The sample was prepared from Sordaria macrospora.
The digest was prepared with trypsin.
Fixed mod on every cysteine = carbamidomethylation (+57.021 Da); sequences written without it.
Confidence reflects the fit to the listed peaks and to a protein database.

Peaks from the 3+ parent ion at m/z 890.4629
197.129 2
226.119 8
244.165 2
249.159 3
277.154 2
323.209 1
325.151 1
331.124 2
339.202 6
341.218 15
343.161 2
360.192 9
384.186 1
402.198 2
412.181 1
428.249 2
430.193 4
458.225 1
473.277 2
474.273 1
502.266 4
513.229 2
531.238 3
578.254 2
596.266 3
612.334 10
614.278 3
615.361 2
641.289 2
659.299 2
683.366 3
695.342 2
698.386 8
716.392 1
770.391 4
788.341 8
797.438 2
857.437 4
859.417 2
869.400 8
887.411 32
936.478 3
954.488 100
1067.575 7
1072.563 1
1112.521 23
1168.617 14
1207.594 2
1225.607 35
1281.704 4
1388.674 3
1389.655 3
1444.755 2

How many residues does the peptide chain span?
A total of 27 residues.

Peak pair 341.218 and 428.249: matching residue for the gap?
Observed 87.031, residue mass 87.032, matched to serine (S).

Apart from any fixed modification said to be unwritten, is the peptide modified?
Yes. Present: deamidation on N1.

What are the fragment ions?
244.165: y2, 341.218: y3, 428.249: y4, 612.334: y6, 683.366: y7, 857.437: y9, 954.488: y10, 1067.575: y11, 1168.617: y12, 1281.704: y13, 1444.755: y14, 331.124: b4, 430.193: b5, 531.238: b6, 659.299: b8, 788.341: b9, 887.411: b10, 1112.521: b12, 1225.607: b13, 1388.674: b14, 323.209: y3-H2O, 936.478: y10-H2O, 412.181: b5-H2O, 513.229: b6-H2O, 641.289: b8-H2O, 869.400: b10-H2O, 1207.594: b13-H2O, 402.198: a5, 859.417: a10, 197.129: int VP, 226.119: int PQ, 249.159: int LY-CO, 277.154: int LY, 339.202: int PQL, 343.161: int PSSA, 502.266: int PQLY, 716.392: int PQLYIT

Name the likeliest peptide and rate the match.
N[Deamidated]TGGVTGAEVPQLYITLPSSAPSSPPK (98%)

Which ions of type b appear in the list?
b4, b5, b6, b8, b9, b10, b12, b13 and b14.

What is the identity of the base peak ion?
That peak, m/z 954.488, is y10: the last 10 residues (PSSAPSSPPK), charge 1+.

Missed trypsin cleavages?
Count: 0.

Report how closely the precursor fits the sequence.
The calculated m/z is 890.4605, so the error is +2.7 ppm.